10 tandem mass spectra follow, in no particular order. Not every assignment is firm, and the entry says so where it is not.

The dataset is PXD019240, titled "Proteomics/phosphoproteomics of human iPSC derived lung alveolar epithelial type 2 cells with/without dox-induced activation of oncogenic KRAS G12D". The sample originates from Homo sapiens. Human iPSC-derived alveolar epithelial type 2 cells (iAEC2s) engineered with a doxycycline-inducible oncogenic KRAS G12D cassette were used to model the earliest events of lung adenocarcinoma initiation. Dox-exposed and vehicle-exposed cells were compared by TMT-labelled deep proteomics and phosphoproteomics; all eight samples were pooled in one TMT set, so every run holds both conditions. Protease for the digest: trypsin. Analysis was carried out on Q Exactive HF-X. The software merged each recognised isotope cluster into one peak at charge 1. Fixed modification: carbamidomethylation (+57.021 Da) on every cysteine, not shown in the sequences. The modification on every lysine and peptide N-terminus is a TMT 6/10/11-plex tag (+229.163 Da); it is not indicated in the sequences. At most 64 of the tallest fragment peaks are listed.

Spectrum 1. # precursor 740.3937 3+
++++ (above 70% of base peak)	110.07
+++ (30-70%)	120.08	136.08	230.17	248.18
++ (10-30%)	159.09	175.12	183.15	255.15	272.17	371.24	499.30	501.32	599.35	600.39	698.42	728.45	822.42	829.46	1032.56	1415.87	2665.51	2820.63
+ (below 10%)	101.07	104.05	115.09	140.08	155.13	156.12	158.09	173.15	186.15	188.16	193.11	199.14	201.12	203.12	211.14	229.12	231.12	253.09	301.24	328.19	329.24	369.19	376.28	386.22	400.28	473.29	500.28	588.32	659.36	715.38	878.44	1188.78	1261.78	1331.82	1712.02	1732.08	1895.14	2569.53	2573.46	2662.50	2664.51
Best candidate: GLTVQQWDALYTDLPNR
Conf.: good
Not ruled out: GLTVQQWDALYTDLNPR (speculative)
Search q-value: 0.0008 | Observed mass: 2218.159 Da | Residues the ladder does not order: G1-L2, Q6-L10, T12-D13, P15-N16
Marked peaks under the best match:
230.17	whole tag
136.08	Y immonium
159.09	W immonium
175.12	y1
499.30	y4
501.32	b3
600.39	b4
728.45	b5
386.22	y3
369.19	y3-NH3
101.07	Q immonium
878.44	y7
158.09	y1-NH3
400.28	b2
715.38	y6

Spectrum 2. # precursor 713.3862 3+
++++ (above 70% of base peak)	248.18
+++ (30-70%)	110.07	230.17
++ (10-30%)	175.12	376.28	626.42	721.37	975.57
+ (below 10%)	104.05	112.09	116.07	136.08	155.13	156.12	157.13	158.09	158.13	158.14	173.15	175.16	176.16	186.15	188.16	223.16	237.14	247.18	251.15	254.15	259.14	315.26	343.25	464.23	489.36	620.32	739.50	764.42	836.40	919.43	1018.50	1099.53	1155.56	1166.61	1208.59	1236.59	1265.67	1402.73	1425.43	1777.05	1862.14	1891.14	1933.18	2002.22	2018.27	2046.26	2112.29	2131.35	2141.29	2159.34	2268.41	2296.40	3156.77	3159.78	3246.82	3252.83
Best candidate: INSYGYGDHYIHIK
Conf.: firm
Not ruled out: none
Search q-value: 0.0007 | Observed mass: 2137.137 Da | Residues the ladder does not order: N2-G5, Y6-D8
Marked peaks:
230.17	whole tag
110.07	H immonium
376.28	y1
626.42	y3
1099.53	b8
489.36	y2
136.08	Y immonium
1236.59	b9
1208.59	a9
315.26	a1
343.25	b1
739.50	y4
764.42	b5

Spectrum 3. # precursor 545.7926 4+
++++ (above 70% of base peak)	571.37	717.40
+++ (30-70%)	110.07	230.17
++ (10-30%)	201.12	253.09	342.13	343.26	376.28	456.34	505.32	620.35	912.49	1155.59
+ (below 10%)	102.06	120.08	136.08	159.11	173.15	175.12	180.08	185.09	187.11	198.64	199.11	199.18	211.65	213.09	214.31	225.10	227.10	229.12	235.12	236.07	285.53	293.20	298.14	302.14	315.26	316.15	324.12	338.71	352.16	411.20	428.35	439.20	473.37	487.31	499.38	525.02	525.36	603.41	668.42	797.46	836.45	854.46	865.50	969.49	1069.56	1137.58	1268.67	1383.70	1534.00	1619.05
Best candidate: LLDPEDISVDHPDEK
Conf.: firm
Not ruled out: none
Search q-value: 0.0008 | Observed mass: 2179.141 Da | Residues the ladder does not order: S8-V9
Marked peaks:
571.37	b3
717.40	y4
110.07	H immonium
230.17	whole tag
343.26	b1
505.32	y2
376.28	y1
456.34	b2
1155.59	y8
201.12	int IS
342.13	int DPE
912.49	b6
253.09	int DH
620.35	y3
854.46	y5
225.10	int DH-CO
315.26	a1
836.45	y5-H2O
227.10	int PE
102.06	E immonium
969.49	y6
668.42	b4
439.20	int SVDH
199.11	int PE-CO
229.12	int LD
1383.70	y10
159.11	int SV-CO
298.14	int DIS-H2O
1268.67	y9
302.14	int SVD
797.46	b5
352.16	int VDH
185.09	int DP-CO
213.09	int DP
187.11	int SV
428.35	a2
1137.58	y8-H2O
235.12	int HP
487.31	y2-H2O
324.12	int DPE-H2O
316.15	int DIS

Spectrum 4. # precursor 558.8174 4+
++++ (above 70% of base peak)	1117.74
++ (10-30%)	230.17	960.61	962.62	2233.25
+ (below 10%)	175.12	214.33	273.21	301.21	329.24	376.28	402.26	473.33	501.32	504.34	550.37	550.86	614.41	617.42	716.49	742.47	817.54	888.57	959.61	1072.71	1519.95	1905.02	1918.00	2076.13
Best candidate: AYEAHDENKVLQK
Conf.: fair
Not ruled out: none
Observed mass: 2231.240 Da
Marked peaks:
230.17	whole tag
617.42	y3
301.21	b1
504.34	y2
376.28	y1
273.21	a1
716.49	y4

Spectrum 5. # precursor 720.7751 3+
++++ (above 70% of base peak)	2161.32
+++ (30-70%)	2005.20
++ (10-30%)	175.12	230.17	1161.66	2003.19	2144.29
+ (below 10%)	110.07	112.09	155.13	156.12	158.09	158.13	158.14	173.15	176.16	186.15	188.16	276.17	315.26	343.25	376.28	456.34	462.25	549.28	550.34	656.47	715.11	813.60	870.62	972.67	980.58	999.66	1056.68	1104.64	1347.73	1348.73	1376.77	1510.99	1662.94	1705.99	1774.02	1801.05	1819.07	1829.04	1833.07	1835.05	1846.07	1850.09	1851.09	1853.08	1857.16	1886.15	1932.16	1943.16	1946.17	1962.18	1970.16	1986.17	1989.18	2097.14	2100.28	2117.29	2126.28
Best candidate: LLKGEGPKTSWTR
Conf.: firm
Not ruled out: none
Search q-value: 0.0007 | Observed mass: 2159.303 Da | Residues the ladder does not order: P7-K8
Marked peaks:
230.17	whole tag
175.12	y1
1161.66	y8
343.25	b1
999.66	b5
315.26	a1
456.34	b2
1348.73	y10 isotope
1347.73	y10
1104.64	y7
1056.68	b6
112.09	R-NH3 immonium
158.09	y1-NH3
813.60	b3
870.62	b4
276.17	y2
549.28	y4
1510.99	b8
1801.05	y12-NH3
462.25	y3

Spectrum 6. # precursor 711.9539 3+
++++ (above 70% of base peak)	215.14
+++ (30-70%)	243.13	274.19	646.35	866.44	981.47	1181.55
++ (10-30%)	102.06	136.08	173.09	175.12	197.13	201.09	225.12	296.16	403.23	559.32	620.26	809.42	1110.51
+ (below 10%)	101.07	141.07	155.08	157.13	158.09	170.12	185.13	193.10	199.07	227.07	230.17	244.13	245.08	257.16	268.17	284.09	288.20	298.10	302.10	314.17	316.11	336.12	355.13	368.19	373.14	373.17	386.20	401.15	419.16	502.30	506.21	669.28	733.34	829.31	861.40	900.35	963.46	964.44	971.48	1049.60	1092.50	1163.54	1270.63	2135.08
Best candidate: DCDLQEDEACYNCGR
Conf.: good
Not ruled out: none
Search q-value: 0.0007 | Observed mass: 2132.840 Da | Residues the ladder does not order: D1-D3, E6-E8, N12-G14
Marked peaks:
175.12	y1
620.26	b3
102.06	E immonium
136.08	Y immonium
733.34	b4
158.09	y1-NH3
829.31	y6
669.28	y5
900.35	y7
861.40	b5
230.17	whole tag
101.07	Q immonium
506.21	y4

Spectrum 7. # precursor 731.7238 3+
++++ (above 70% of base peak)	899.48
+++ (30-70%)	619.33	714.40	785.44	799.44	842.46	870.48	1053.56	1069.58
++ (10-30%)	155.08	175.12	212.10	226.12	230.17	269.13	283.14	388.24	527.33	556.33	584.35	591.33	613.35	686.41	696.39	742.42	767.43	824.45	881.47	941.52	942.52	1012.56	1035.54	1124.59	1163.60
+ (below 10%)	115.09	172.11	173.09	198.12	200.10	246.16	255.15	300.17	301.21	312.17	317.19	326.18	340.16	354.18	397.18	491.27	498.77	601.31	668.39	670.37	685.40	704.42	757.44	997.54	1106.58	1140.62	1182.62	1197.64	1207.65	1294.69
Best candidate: ASPAGTAGGPGAGAAAGGTGPLAAR
Conf.: firm
Not ruled out: none
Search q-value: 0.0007 | Observed mass: 2192.150 Da | Residues the ladder does not order: P3-A4, P21-L22
Marked peaks:
899.48	b9
799.44	y9
842.46	b8
870.48	y10
1069.58	y13
785.44	b7
714.40	b6
1053.56	b11
767.43	b7-H2O
696.39	b6-H2O
155.08	int GP
175.12	y1
388.24	b2
881.47	b9-H2O
556.33	b4
283.14	int AGGP
742.42	y8
584.35	y6
613.35	b5
212.10	int GGP
1035.54	b11-H2O
941.52	y11
230.17	whole tag
226.12	int PAG
269.13	int GGPG
527.33	y5
1012.56	y12
1124.59	b12
824.45	b8-H2O
686.41	a6
1163.60	b13-H2O
354.18	int PGAGA
301.21	b1
246.16	y2
1106.58	b12-H2O
1140.62	y14
1197.64	y15
200.10	int AGA
685.40	y7
1294.69	y16
757.44	a7
300.17	y3-NH3
317.19	y3
173.09	int TA

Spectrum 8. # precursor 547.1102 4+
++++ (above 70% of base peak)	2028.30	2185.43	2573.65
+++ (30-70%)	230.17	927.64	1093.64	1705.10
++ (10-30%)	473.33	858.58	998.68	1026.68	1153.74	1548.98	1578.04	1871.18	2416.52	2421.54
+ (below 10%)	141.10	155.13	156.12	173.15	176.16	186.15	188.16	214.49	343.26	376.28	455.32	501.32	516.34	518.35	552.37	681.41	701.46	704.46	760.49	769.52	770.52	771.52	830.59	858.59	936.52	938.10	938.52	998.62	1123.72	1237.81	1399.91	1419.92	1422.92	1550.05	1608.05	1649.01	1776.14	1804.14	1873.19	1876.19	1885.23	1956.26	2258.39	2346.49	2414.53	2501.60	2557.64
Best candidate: AAGKGPLATGGIKK
Conf.: tentative
Not ruled out: LKLCKAGRPPK isolated at M+1 (speculative)
Observed mass: 2184.412 Da
Marked peaks under the best match:
2185.43	parent
230.17	whole tag
376.28	y1
1399.91	y10
1885.23	y13

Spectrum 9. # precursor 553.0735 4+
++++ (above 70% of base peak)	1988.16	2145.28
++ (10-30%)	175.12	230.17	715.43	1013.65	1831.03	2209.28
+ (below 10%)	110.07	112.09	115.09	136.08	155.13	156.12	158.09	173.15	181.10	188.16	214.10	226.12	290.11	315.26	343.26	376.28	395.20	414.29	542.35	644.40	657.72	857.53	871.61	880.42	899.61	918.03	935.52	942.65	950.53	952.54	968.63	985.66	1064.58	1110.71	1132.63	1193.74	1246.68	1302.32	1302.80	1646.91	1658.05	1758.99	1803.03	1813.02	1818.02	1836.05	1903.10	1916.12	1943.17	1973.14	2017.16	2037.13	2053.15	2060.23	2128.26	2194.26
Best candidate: LAQKNPM[+15.9949]YQKER
Conf.: firm
Not ruled out: none
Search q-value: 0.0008 | Observed mass: 2208.265 Da | Residues the ladder does not order: Y8-E11
Marked peaks:
1013.65	b5
230.17	whole tag
175.12	y1
2209.28	parent
899.61	b4
985.66	a5
1132.63	y7-CH4SO
1803.03	y11-CH4SO
136.08	Y immonium
343.26	b1
1193.74	b7-CH4SO
935.52	y5-NH3
414.29	b2
952.54	y5
871.61	a4
2017.16	b11-H2O
542.35	b3
315.26	a1
112.09	R-NH3 immonium
1246.68	y8-CH4SO
1110.71	b6
644.40	y3-NH3
158.09	y1-NH3

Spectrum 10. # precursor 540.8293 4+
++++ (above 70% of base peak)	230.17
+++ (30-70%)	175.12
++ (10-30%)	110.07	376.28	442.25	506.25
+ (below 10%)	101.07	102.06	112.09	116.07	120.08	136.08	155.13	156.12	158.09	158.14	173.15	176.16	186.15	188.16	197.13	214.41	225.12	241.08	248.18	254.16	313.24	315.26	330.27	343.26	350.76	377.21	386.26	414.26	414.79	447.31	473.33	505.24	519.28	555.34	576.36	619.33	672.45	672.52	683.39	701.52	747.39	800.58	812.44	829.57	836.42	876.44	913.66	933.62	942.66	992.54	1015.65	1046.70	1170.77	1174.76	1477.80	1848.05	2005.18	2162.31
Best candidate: LKQLIDKETNDR
Conf.: good
Not ruled out: none
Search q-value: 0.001 | Observed mass: 2159.288 Da | Residues the ladder does not order: L4-E8, T9-D11
Marked peaks:
230.17	whole tag
175.12	y1
800.58	a3
101.07	Q immonium
158.09	y1-NH3
343.26	b1
315.26	a1
102.06	E immonium
112.09	R-NH3 immonium
672.52	a2
414.79	b3(2+)
505.24	y4
350.76	b2(2+)